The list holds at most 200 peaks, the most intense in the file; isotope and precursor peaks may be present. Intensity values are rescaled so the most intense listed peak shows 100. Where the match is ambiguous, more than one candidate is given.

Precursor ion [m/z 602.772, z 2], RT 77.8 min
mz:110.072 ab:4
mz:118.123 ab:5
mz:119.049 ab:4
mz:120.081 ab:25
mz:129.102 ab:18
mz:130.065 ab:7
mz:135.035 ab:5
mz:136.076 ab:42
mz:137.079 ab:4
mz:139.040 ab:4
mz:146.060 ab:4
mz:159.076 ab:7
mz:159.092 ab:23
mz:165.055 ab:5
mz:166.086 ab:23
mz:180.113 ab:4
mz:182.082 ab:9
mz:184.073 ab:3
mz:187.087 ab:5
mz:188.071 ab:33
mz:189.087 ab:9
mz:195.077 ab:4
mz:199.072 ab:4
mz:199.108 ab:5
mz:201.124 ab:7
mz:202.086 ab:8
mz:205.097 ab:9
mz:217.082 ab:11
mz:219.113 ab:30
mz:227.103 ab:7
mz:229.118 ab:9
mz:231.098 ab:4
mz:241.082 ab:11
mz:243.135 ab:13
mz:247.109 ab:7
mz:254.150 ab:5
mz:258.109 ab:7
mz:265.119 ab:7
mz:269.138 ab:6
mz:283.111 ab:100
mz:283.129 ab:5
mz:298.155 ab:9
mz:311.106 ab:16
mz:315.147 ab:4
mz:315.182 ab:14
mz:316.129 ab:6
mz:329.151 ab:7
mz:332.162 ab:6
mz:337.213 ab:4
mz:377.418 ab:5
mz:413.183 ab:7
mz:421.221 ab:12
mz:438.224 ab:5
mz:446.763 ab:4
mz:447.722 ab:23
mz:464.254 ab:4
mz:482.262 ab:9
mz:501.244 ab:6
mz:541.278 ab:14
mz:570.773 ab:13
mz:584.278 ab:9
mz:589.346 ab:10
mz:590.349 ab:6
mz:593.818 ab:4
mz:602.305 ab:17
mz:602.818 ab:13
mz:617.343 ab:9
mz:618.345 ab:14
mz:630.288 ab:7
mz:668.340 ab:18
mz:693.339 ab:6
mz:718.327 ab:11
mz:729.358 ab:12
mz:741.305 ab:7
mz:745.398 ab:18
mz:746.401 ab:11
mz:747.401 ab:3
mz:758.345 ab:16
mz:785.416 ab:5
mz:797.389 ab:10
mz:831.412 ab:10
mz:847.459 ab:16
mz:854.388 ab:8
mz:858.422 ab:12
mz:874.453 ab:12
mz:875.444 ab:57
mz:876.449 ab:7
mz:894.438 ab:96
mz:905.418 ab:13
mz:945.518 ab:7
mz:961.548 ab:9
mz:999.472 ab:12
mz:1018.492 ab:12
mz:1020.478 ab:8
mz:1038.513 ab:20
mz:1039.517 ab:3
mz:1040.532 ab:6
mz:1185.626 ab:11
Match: M(ox)YPEWKSTF
Probability correct: 99%
Competing matches: none close
Molecular formula: C57H77N11O16S | Calculated mass: 1203.5270 Da | Intensity explained: 37% | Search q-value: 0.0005 | From protein: Protein kinase C delta type (PRKCD, Q05655) | Position in protein: 51-59 | Observed mass: 1203.529 Da
Fragment matches: 120.081: Imm-F | 136.076: Imm-Y | 137.079: Imm-Y 13C | 159.092: Imm-W | 166.086: y1 | 247.109: b2-CH4SO | 283.111: a2 | 311.106: b2 | 413.183: int. PEW | 447.722: y7++ | 464.254: y4-H2O | 482.262: y4 | 541.278: int. PEWK | 570.773: p-CH4SO++ | 668.340: y5 | 729.358: int. PEWKST | 797.389: y6 | 894.438: y7

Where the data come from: Species sampled: Homo sapiens. Conditions of this sample: material: primary tumor tissue (sigmoid colon); clinical group: colon adenocarcinoma; extract: HLA class I peptides (W6/32 immunoprecipitation). The peptides went into the measurement without being digested by a protease. The peptides were measured on Orbitrap Ascend.